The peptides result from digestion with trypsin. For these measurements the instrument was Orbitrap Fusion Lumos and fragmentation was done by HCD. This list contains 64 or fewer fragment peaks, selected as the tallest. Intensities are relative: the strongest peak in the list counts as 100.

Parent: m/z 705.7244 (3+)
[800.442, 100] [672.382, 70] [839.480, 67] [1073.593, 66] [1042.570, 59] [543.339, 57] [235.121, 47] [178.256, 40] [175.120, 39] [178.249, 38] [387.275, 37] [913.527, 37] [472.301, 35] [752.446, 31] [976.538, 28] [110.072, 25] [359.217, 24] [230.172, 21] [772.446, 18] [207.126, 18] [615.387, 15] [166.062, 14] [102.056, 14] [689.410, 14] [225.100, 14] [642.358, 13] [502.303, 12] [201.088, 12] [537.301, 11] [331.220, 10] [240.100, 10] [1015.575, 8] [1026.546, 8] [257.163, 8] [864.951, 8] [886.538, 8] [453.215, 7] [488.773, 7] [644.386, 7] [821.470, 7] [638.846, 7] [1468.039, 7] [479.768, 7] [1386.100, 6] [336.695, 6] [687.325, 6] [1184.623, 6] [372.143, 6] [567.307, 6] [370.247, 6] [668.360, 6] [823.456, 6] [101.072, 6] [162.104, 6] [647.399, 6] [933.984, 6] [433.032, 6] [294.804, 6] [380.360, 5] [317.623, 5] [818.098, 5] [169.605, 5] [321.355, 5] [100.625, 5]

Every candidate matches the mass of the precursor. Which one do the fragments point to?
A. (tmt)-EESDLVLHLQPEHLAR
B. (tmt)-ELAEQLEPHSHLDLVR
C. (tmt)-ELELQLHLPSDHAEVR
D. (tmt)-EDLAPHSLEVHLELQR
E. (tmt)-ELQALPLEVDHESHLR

Choose B, (tmt)-ELAEQLEPHSHLDLVR.

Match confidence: 99%
Ion assignments: 175.12 y1; 387.28 y3; 502.30 y4; 615.39 y5; 752.45 y6; 839.48 y7; 976.54 y8; 488.77 y8^2+; 1073.59 y9; 537.30 y9^2+; 359.22 b1; 472.30 b2; 543.34 b3; 672.38 b4; 800.44 b5; 913.53 b6; 1042.57 b7; 638.85 b9^2+; 864.95 b13^2+; 257.16 y2-17; 370.25 y3-17; 821.47 y7-18; 479.77 y8-18^2+; 1184.62 y10-18; 331.22 a1; 644.39 a4; 772.45 a5; 201.09 internal AE; 207.13 internal PH-28; 225.10 internal HS; 235.12 internal PH; 453.22 internal SHLD; 687.33 internal PHSHLD; 101.07 imm Q; 102.06 imm E; 110.07 imm H; 230.17 tag ion